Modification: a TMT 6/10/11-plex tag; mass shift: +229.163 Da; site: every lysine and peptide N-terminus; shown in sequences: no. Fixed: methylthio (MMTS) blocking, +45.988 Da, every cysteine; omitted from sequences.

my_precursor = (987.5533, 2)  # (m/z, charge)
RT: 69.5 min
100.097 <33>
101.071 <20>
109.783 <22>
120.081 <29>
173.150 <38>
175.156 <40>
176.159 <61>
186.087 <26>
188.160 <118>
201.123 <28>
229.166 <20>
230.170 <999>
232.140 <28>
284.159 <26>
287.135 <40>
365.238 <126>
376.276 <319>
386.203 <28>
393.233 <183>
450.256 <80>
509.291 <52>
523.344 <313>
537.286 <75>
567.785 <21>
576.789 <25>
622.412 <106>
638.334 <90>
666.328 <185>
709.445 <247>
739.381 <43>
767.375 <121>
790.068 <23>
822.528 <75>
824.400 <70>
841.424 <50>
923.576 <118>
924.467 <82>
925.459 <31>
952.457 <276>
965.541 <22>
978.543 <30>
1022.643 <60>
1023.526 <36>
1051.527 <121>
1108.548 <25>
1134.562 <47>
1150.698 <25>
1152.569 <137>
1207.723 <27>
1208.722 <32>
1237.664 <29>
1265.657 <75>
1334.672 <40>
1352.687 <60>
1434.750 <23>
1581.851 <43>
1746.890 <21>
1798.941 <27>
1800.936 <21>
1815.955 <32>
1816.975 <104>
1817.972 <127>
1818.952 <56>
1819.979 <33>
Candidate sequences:
1. YGSETGQVTISVFK, 99%
Modifications: only the fixed ones
Elemental formula: C84[13C]8H146N18[15N]2O27
Mass error: +2.3 ppm
Intensity explained: 81%
Cleavages seen: 13 of 13
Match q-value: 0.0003
Protein's organism: Oryctolagus cuniculus
Neutral mass: 1973.092 Da
Residues whose order the peaks leave open: none
Explained peaks:
ion	m/z
immonium Q	101.071
immonium F	120.081
int GQ	186.087
int VT	201.123
tag ion	230.170
int TGQ	287.135
a(1)	365.238
y(1)	376.276
int TGQV	386.203
b(1)	393.233
b(2)	450.256
a(3)	509.291
y(2)	523.344
b(3)	537.286
y(3)	622.412
a(4)	638.334
b(4)	666.328
y(4)	709.445
a(5)	739.381
b(5)	767.375
y(5)	822.528
b(6)	824.400
y(6)	923.576
a(7)	924.467
b(7)	952.457
parent-H2O++	978.543
y(7)	1022.643
a(8)	1023.526
b(8)	1051.527
b(9)-H2O	1134.562
y(8)	1150.698
b(9)	1152.569
y(9)	1207.723
y(9) iso1	1208.722
a(10)	1237.664
b(10)	1265.657
b(11)-H2O	1334.672
b(11)	1352.687

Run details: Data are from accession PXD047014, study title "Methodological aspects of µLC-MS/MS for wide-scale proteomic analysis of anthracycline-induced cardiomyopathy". Biological source: Oryctolagus cuniculus. Experimental condition: strain: New Zealand White; material: left ventricular myocardium; tmt channels: daunorubicin-treated and saline control, 3 animals each. The enzyme used for digestion was trypsin. Run on Q Exactive, fragmented with HCD.